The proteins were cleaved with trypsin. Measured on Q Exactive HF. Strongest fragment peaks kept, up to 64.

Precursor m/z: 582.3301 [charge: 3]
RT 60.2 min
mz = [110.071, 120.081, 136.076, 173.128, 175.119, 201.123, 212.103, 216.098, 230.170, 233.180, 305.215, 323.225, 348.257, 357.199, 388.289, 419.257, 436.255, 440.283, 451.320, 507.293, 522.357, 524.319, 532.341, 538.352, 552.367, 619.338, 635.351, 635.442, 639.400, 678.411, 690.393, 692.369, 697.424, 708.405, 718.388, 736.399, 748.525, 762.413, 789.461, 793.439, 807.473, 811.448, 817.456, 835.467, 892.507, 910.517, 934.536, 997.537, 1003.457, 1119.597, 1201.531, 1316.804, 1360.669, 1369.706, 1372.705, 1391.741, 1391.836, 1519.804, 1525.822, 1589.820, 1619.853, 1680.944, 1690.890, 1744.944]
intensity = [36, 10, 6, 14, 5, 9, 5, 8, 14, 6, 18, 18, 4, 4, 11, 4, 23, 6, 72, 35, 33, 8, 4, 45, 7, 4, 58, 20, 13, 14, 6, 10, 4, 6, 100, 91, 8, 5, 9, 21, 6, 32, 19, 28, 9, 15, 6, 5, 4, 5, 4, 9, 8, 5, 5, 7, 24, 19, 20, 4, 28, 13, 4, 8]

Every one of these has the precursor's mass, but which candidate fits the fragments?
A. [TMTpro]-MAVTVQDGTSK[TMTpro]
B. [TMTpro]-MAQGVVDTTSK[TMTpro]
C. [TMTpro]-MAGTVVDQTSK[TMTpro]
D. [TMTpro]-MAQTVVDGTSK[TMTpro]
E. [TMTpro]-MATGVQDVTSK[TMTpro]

It's D: [TMTpro]-MAQTVVDGTSK[TMTpro]. b and y ions that find a matching peak: 7 for A, 7 for B, 5 for C, 11 for D and 5 for E.

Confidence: very strong, 99%
Assigned peaks: 451.320 y1 +K[TMTpro] | 538.352 y2 +S | 639.400 y3 +T | 811.448 y5 +DG | 910.517 y6 +V | 436.255 b1 +[TMTpro]-M | 507.293 b2 +A | 635.351 b3 +Q | 736.399 b4 +T | 835.467 b5 +V | 934.536 b6 +V | 678.411 y4-H2O | 793.439 y5-H2O | 892.507 y6-H2O | 718.388 b4-H2O | 817.456 b5-H2O | 708.405 a4 | 807.473 a5 | 173.128 TV-CO internal | 201.123 TV internal | 305.215 intact tag